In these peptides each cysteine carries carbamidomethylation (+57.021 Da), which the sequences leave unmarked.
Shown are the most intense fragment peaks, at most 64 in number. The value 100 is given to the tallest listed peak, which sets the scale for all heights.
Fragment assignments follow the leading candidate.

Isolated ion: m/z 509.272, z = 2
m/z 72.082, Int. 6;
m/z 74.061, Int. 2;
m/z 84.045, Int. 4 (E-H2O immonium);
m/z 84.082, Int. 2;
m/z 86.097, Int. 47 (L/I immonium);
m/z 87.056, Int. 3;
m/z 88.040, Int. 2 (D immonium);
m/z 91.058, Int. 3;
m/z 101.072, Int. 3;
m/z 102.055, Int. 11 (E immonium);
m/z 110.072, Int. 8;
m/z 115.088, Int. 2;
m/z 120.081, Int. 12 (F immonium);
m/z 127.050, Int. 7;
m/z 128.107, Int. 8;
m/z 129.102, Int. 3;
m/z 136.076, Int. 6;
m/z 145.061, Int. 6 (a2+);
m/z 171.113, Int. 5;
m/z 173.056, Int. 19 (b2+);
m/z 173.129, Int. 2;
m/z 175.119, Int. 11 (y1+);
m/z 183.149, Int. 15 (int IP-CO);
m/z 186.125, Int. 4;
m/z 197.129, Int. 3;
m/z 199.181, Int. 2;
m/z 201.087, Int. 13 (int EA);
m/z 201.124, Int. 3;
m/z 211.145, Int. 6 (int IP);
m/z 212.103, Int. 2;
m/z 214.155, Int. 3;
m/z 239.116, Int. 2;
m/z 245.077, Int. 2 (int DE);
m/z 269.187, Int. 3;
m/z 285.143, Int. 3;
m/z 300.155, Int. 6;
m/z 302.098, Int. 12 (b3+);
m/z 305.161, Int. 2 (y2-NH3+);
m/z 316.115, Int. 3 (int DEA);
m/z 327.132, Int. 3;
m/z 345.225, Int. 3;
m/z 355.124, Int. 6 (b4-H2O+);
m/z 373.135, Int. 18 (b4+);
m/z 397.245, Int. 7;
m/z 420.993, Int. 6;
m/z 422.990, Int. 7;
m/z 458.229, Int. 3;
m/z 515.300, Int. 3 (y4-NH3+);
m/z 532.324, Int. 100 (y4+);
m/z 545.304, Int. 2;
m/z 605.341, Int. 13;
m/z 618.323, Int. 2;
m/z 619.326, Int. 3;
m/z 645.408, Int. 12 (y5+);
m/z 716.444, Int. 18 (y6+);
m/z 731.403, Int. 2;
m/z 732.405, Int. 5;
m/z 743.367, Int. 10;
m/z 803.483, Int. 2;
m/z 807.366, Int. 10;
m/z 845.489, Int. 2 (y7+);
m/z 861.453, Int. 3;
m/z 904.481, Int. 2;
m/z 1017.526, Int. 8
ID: GDEAIPLFR [99%]
Modified residues: none
Formula: C46H72N12O14
Matched intensity: 64%
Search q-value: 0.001
Precursor neutral mass: 1016.529 Da
Order not fixed by the main ion series: G1-D2, P6-F8

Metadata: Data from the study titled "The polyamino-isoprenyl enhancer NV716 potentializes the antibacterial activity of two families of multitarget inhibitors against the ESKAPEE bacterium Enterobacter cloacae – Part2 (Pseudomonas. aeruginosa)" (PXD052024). Organism: Pseudomonas aeruginosa BWHPSA046. Sample conditions: strain: PAO1; material: total cell lysate; extract: streptavidin enrichment of desthiobiotin-clicked proteins. Digestion: trypsin. Tandem mass spectra were obtained on Q Exactive Plus. Fragment peaks have been charge-reduced to 1+ wherever their charge could be determined.